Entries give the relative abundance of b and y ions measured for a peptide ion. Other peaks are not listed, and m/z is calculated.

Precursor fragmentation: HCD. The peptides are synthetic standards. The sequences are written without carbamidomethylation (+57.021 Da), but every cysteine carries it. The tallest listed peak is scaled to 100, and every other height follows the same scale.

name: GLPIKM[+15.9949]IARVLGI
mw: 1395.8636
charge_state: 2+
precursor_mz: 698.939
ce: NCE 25
mz: [1016.63, 888.53, 633.39, 628.41, 613.89, 604.88, 548.34, 508.82, 268.17]
intensity: [4, 9, 13, 4, 100, 48, 17, 9, 4]
assignment: ["y9", "y8", "b12++", "y6", "y11++", "b11++", "b10++", "y9++", "b3"]

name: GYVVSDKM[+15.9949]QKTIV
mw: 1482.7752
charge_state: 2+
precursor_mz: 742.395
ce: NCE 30
mz: [1164.63, 1065.56, 863.50, 683.86, 632.35, 627.31, 582.82, 460.31, 419.23, 320.16, 221.09]
intensity: [15, 20, 10, 33, 17, 41, 15, 9, 18, 100, 51]
assignment: ["y10", "y9", "y7", "b12++", "y11++", "b11++", "y10++", "y4", "b4", "b3", "b2"]

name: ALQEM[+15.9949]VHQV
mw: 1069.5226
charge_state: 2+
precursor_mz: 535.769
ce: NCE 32
mz: [999.49, 886.41, 825.39, 758.35, 629.31, 589.27, 500.25, 482.27, 477.23, 443.71, 442.23, 413.20, 383.20, 315.16, 313.19, 246.14, 185.13, 118.09]
intensity: [3, 75, 2, 100, 40, 4, 15, 26, 2, 24, 6, 2, 87, 8, 17, 19, 63, 3]
assignment: ["y8", "y7", "b7", "y6", "y5", "b5", "y8++", "y4", "b8++", "y7++", "b4", "b7++", "y3", "y5++", "b3", "y2", "b2", "y1"]

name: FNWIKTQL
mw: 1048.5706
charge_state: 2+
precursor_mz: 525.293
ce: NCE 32
mz: [902.51, 790.42, 788.47, 602.39, 561.28, 489.30, 448.20, 361.21, 262.12, 260.16, 132.10]
intensity: [15, 13, 58, 67, 6, 94, 29, 19, 100, 7, 27]
assignment: ["y7", "b6", "y6", "y5", "b4", "y4", "b3", "y3", "b2", "y2", "y1"]

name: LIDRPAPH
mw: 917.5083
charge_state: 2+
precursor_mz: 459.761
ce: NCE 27
mz: [805.43, 763.45, 692.35, 666.39, 595.36, 577.32, 498.30, 421.22, 403.22, 382.23, 346.68, 333.70, 289.16, 253.13, 227.18, 156.08]
intensity: [28, 25, 82, 100, 3, 11, 10, 7, 18, 9, 4, 15, 18, 32, 14, 31]
assignment: ["y7", "b7", "y6", "b6", "b5", "y5", "b4", "y4", "y7++", "b7++", "y6++", "b6++", "y5++", "y2", "b2", "y1"]